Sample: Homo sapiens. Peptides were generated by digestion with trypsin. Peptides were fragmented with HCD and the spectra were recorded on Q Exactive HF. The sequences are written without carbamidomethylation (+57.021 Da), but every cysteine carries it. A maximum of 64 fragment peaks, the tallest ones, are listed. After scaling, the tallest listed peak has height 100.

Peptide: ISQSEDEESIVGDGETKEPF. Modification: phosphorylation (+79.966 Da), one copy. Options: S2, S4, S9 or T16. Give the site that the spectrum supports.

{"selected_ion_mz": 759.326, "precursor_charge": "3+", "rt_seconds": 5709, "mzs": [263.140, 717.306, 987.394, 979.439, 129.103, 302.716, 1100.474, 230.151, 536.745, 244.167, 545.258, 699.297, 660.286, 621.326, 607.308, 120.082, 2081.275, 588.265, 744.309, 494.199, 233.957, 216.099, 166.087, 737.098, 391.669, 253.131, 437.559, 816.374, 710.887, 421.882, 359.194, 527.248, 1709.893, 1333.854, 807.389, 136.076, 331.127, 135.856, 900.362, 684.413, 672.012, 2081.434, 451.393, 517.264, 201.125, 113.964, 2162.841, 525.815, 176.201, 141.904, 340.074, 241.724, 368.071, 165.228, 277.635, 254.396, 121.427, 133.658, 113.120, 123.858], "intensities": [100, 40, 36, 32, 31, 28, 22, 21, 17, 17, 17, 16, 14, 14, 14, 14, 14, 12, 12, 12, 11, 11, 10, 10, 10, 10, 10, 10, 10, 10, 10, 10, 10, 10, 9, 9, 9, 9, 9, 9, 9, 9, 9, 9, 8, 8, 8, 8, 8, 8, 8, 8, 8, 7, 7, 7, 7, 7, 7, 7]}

The observation of b5 at 545.258 and b6 at 660.286 is consistent with S9 and inconsistent with S4. Ion evidence (b2 at 201.125, b5 at 545.258 and b6 at 660.286) fits S9, not S2. The signal assigned to y5 at 621.326, y7 at 807.389 and y9 at 979.439 is compatible with S9 and not with T16. ISQSEDEES(ph)IVGDGETKEPF, with S9 as the site.

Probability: 95%
Interpreted peaks:
immonium F	120.082
y1	166.087
b2	201.125
y2	263.140
int ETK	359.194
a5	517.264
b5-H2O	527.248
b5	545.258
y5	621.326
b6	660.286
y7	807.389
b8-H2O	900.362
y9	979.439
b9-H3PO4	987.394
b10-H3PO4	1100.474